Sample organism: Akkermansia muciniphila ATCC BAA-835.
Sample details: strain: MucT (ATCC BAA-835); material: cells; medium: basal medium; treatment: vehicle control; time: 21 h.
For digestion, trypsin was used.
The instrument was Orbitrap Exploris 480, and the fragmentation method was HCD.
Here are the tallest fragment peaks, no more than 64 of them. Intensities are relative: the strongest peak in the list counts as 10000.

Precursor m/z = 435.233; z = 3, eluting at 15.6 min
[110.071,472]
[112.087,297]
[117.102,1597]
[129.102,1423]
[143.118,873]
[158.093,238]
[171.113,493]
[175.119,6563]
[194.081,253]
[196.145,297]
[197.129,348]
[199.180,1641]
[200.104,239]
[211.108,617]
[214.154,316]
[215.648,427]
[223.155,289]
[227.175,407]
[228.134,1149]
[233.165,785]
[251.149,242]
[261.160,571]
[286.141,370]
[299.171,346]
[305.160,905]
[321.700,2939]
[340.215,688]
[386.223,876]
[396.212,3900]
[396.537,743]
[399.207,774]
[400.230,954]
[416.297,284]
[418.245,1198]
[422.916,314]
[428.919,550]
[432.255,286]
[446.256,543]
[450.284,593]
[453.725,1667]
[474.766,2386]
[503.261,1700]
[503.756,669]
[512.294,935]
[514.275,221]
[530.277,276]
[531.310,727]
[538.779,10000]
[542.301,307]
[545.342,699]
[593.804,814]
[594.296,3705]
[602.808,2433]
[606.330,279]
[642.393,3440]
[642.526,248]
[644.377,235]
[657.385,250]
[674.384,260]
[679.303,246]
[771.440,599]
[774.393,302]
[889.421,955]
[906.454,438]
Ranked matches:
- VQAVDMTEVRR - confident, 99%
PTMs: none; Monoisotopic mass: 1302.6714 Da; Intensity explained: 54%; Backbone bonds with an ion: 7 of 10; Protein's organism: Akkermansia muciniphila; Precursor neutral mass: 1302.677 Da
Ion assignments: 112.087 -> immonium R-NH3; 143.118 -> internal AV-CO; 158.093 -> y1-NH3; 171.113 -> internal AV; 175.119 -> y1; 200.104 -> internal QA; 211.108 -> b2-NH3; 215.648 -> y3++; 228.134 -> b2; 286.141 -> internal AVD; 299.171 -> b3; 396.212 -> y6++; 453.725 -> y7++; 503.261 -> y8++; 538.779 -> y9++; 542.301 -> y4-NH3; 593.804 -> y10-H2O++; 594.296 -> y10-NH3++; 602.808 -> y10++; 774.393 -> y6-NH3; 889.421 -> y7-NH3
Probably mixed in: VKKLEALSTPELREK (4+, m/z 436.01): 432.255 -> y3; 545.342 -> y4; 674.384 -> y5; 771.440 -> y6